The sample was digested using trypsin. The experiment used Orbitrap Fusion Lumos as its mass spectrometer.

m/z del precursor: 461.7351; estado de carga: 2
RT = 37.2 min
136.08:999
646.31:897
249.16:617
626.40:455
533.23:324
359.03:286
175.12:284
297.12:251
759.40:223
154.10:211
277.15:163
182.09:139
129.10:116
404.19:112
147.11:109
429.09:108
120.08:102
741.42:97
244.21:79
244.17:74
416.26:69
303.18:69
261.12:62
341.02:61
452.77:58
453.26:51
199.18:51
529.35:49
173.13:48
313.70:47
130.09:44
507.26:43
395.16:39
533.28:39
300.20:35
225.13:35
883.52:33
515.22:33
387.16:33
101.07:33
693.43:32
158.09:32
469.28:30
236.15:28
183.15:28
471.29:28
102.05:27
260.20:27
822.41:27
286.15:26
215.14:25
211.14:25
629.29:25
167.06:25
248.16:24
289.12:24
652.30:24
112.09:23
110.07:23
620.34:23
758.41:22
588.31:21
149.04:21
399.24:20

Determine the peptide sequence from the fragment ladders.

Taking the precursor at m/z 461.7351 with its charge of 2+, we get a neutral mass of 921.456 Da.

y ions, from the C-terminus, starting at water plus a proton (19.018):
y1 175.12: +156.10 = R
y3 404.19: +229.07 = a gap that could be D + N
y4 533.23: +129.04 = E
y5 646.31: +113.08 = L/I
y6 759.40: +113.09 = L/I
Gap between the last y ion and the whole peptide (MH+): 163.06 = Y

That gives YLLE[229.07]R; these steps do not settle the rest. L is written for L/I.

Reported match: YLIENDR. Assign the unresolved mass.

229.07: ND, 229.070 by calculation
Its calculated mass is 921.456 Da, and the precursor gives 921.456.

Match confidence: very strong
Peak annotations: 136.08: immonium Y; 646.31: y5; 249.16: a2; 533.23: y4; 175.12: y1; 759.40: y6; 277.15: b2; 404.19: y3; 515.22: y4-H2O; 387.16: y3-NH3; 158.09: y1-NH3; 102.05: immonium E; 629.29: y5-NH3; 112.09: immonium R-NH3